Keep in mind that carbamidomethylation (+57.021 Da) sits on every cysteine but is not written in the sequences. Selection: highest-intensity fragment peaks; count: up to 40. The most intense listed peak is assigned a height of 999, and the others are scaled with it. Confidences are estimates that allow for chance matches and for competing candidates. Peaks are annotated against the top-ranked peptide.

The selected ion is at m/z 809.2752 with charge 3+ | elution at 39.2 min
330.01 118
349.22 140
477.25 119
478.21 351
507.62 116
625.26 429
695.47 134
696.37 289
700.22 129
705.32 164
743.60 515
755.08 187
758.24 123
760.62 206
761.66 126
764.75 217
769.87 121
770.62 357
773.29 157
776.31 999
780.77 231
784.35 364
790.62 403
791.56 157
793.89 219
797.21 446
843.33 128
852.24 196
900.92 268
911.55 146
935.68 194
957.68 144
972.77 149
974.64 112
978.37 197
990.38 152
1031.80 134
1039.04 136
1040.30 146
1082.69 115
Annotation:
  349.22 y3 +SSR
  478.21 y4 +E
  625.26 y5 +F
  696.37 y6 +A
  790.62 y13^2
  1031.80 y17^2
  477.25 b4
  743.60 b12^2
  852.24 b15-H3PO4^2
  990.38 b17-H3PO4^2
  1082.69 b18^2 or y19-H3PO4^2
  776.31 parent-H3PO4^3
Putative peptide: YAEIS[Phospho]SDEDNDS[Phospho]DEAFESSR
Chance of being right: 30%
Not ruled out: YAEIS[Phospho]S[Phospho]DEDNDSDEAFESSR (prob. 30%); YAEISS[Phospho]DEDNDS[Phospho]DEAFESSR (prob. 25%)
These differ only in where the modification sits.
Protein: Nipped-B-like protein (Nipbl, Q6KCD5)
Location: 1079-1098
Protein's organism: Mus musculus
Precursor neutral mass: 2424.804 Da

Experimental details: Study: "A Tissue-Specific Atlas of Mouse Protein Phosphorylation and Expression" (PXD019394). Taxon: Mus musculus. Sample conditions: run type: fraction series; material: testis; extract: phosphopeptides, SCX-IMAC enrichment; fraction: 2. Protease: trypsin. The peptide ions were fragmented by CID; the mass spectrometer was LTQ Orbitrap. Fragment masses are of low resolution, good to about 0.5 m/z.